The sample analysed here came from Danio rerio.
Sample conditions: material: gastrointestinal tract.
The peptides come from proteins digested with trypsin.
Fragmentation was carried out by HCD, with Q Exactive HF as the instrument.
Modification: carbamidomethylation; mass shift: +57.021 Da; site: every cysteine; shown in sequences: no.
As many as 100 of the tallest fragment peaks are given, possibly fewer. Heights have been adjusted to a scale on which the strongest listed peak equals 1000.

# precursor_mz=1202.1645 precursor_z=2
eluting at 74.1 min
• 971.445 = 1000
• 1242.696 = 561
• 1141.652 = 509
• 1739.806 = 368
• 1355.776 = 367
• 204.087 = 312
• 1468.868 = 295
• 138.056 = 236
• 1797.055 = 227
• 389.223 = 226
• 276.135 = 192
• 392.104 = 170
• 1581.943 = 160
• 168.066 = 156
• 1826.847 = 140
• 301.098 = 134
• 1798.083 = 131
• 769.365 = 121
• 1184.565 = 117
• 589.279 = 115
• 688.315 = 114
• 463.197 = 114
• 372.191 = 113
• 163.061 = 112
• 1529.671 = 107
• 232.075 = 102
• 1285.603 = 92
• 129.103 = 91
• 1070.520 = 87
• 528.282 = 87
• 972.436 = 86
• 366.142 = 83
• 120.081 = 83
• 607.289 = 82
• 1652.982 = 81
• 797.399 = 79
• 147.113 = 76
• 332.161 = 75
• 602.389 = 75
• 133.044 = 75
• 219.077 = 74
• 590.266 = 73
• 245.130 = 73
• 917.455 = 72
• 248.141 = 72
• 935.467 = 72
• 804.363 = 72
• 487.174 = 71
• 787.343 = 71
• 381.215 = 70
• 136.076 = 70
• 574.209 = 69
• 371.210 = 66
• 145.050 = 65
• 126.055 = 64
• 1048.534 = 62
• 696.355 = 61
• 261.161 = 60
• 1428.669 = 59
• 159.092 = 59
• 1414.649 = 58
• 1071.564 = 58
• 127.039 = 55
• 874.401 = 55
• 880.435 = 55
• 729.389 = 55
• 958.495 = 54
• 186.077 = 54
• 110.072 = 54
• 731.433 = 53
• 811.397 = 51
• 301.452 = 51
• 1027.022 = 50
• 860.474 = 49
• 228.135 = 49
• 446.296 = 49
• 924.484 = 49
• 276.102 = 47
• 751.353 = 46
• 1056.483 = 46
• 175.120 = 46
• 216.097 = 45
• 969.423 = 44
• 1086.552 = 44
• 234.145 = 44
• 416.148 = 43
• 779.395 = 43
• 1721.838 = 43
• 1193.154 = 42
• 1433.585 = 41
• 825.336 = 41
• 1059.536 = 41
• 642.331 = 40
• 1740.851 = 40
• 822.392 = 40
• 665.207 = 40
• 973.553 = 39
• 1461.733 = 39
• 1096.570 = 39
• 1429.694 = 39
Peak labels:
mz,ion
120.081,imm F
129.103,y1-H2O
147.113,y1
159.092,imm W
216.097,int(GSA)
248.141,a2
276.135,b2
371.210,b3-H2O
372.191,b3-NH3
389.223,b3
446.296,y4
589.279,b4-H2O
590.266,b4-NH3
602.389,y6
607.289,b4
731.433,y7
751.353,b6
804.363,b7-H2O
822.392,b7
860.474,y8
917.455,b8-H2O
935.467,b8
973.553,y9
1048.534,b9
1141.652,y11
1193.154,parent-H2O++
1242.696,y12
1355.776,y13
1468.868,y14
1581.943,y15
1652.982,y16
1797.055,y18
Best hit: QFLW(diox)GSALLITPALEEGVTVVK
How sure: 90%
PTMs: dioxidation on W4
Elemental formula: C112H179N25O33
Monoisotopic mass: 2402.3097 Da
Error: +2.0 ppm
Explained intensity: 39%
Backbone bonds with an ion: 15 of 21
Protein's organism: Danio rerio
Neutral mass: 2402.314 Da
Residues the ladder does not order: Q1-F2, G5-S6, P12-A13, G17-V18, T19-V21